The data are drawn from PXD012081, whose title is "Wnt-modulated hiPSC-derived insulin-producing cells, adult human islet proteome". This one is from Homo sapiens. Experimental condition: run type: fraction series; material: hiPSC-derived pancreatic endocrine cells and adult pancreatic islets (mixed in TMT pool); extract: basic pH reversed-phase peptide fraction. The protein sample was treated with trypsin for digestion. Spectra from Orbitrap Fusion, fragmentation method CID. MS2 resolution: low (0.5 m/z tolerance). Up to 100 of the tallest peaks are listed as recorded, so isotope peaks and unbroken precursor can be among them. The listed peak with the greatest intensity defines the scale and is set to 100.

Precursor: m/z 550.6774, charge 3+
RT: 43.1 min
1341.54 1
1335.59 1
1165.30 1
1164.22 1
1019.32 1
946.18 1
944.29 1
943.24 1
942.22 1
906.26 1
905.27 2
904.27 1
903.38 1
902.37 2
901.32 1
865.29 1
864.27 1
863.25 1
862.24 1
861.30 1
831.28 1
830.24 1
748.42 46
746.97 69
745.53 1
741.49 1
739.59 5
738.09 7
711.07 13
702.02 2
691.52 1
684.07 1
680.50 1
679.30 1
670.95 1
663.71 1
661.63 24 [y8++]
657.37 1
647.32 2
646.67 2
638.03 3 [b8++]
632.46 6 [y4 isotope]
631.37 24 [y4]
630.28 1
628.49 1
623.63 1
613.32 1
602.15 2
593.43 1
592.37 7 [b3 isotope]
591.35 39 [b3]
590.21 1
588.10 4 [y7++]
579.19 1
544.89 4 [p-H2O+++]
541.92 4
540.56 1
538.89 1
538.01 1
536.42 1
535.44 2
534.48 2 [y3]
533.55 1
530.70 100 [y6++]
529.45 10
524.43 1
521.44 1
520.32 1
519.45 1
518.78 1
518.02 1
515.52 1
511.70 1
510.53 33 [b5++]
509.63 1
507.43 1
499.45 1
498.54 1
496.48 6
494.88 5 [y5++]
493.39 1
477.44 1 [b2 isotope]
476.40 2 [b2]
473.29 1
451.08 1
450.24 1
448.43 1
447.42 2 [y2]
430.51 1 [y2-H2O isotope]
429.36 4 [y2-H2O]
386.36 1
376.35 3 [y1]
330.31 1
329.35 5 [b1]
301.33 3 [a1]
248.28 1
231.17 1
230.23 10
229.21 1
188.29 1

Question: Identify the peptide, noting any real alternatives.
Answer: [TMT6plex]-VFDAK[TMT6plex]PSAK[TMT6plex] (prob. 99%)

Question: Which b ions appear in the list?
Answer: b1, b2, b3, b5 and b8.

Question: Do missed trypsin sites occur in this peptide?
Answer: Count: 0.

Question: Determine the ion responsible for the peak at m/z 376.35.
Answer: Assignment for m/z 376.35: y1, i.e. the last residue (K), charge 1+.

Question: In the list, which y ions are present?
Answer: y1, y2, y3, y4, y5, y6, y7 and y8.